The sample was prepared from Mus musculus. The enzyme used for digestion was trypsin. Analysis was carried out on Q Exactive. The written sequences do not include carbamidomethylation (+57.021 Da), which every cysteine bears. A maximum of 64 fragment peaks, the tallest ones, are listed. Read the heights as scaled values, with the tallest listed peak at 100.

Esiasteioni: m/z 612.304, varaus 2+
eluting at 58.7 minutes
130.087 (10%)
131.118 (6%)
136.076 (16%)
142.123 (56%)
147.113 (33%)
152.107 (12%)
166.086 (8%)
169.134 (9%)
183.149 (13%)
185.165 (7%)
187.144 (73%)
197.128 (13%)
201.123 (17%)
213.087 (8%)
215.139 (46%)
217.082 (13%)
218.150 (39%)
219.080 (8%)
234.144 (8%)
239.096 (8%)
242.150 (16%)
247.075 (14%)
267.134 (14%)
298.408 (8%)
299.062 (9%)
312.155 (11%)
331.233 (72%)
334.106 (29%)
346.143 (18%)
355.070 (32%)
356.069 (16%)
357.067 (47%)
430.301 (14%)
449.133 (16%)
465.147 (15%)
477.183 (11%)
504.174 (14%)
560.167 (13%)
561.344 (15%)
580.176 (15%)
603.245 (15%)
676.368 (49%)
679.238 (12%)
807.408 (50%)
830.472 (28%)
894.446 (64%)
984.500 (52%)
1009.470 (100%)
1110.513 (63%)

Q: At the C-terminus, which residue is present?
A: K = lysine.

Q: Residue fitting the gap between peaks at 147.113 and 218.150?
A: Difference 71.037, in line with alanine (A) (residue mass 71.037).

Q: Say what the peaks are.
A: 1009.470 [y9] | 187.144 [a2] | 331.233 [y3] | 894.446 [y8] | 1110.513 [y10] | 807.408 [y7] | 676.368 [y6] | 215.139 [b2] | 218.150 [y2] | 147.113 [y1] | 334.106 [int. DSM] | 346.143 [int. DMV] | 201.123 [y2-NH3] | 449.133 [int. DSMD] | 465.147 [int. SMDM] | 561.344 [y5] | 247.075 [int. MD] | 430.301 [y4] | 217.082 [int. TD] | 197.128 [b2-H2O] | 312.155 [b3-H2O] | 477.183 [int. MDMV] | 130.087 [y1-NH3] | 219.080 [int. SM]

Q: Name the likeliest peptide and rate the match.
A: LTDSMDMVLAK
Chance of being right: 99%

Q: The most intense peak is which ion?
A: m/z 1009.470 = y9; the last 9 residues (DSMDMVLAK), charge 1+.

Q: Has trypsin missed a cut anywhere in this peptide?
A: None present.

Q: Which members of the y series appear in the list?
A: y1, y2, y3, y4, y5, y6, y7, y8, y9 and y10.